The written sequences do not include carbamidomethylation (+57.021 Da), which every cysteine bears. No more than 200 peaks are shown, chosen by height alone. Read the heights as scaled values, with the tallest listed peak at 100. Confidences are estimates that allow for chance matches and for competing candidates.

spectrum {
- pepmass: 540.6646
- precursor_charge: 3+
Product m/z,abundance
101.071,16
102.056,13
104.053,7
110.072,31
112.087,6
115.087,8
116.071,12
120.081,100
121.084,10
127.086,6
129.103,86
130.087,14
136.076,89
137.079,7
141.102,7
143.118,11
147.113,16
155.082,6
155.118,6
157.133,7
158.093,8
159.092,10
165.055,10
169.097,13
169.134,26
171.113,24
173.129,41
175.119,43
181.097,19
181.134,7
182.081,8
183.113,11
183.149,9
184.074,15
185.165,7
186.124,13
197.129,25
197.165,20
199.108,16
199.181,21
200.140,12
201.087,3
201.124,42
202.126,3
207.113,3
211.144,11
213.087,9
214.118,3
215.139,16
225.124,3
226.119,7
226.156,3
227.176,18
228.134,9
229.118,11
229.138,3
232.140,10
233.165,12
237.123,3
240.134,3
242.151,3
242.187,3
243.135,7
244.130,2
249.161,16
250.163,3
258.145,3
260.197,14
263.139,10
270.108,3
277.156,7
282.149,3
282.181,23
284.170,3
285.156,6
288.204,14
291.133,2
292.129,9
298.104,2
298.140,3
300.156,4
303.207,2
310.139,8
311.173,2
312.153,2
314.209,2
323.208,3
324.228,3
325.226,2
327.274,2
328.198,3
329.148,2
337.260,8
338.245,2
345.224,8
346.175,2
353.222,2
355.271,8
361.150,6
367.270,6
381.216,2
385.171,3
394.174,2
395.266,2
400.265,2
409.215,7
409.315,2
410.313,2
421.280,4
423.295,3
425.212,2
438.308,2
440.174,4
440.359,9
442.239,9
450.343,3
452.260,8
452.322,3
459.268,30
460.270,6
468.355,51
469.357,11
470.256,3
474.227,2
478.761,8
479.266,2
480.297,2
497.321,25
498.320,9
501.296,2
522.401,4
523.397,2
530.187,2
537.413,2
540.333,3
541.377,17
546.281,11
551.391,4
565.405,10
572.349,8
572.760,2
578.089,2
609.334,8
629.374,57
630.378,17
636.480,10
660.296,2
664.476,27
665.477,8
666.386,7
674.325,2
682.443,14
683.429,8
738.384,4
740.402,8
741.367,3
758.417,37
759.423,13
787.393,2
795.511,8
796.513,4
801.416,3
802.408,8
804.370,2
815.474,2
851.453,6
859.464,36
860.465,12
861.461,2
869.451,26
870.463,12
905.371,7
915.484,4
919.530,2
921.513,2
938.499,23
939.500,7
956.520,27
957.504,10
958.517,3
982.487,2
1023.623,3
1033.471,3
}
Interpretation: KLLLPVPTEGINLGR
Match probability: 99%
Modified residues: none; Monoisotopic mass: 1618.9770 Da; Source protein: Chitin synthase A (NCU04350, Q7RX26); Species: Neurospora crassa; Precursor neutral mass: 1618.972 Da; Order taken from the database: K1-L2
Interpreted peaks: 102.056 -> immonium E | 112.087 -> immonium R-NH3 | 158.093 -> y(1)-NH3 | 169.134 -> b(3)-H2O 2+ | 175.119 -> y(1) | 232.140 -> y(2) | 242.187 -> b(2) | 285.156 -> GIN internal | 300.156 -> EGI internal | 324.228 -> b(6)-NH3 2+ | 327.274 -> a(3) | 328.198 -> y(3)-NH3 | 337.260 -> b(3)-H2O | 338.245 -> b(3)-NH3 | 345.224 -> y(3) | 355.271 -> b(3) | 385.171 -> PTEG internal | 423.295 -> LLPV internal | 440.359 -> a(4) | 442.239 -> y(4)-NH3 | 450.343 -> b(4)-H2O | 459.268 -> y(4) | 460.270 -> y(13) 3+ | 468.355 -> b(4) | 469.357 -> b(4) isotope | 478.761 -> y(9) 2+ | 479.266 -> y(9) 2+ isotope | 537.413 -> a(5) | 565.405 -> b(5) | 572.349 -> y(5) | 629.374 -> y(6) | 630.378 -> y(6) isotope | 636.480 -> a(6) | 664.476 -> b(6) | 665.477 -> b(6) isotope | 740.402 -> y(7)-H2O | 758.417 -> y(7) | 759.423 -> y(7) isotope | 859.464 -> y(8) | 860.465 -> y(8) isotope | 861.461 -> y(8) 2nd isotope | 938.499 -> y(9)-H2O | 939.500 -> y(9)-H2O isotope | 956.520 -> y(9)

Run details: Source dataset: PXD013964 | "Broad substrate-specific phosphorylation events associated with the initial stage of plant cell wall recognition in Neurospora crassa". The sample under study is from Neurospora crassa. The sample: strain: FGSC 2489; genotype: wild type; medium: Vogel's salts, pre-grown on 2% sucrose; treatment: D-galacturonic acid + L-rhamnose; dose: 1 mM each; time: 2 minute. Digested with trypsin. Instrument | Q Exactive.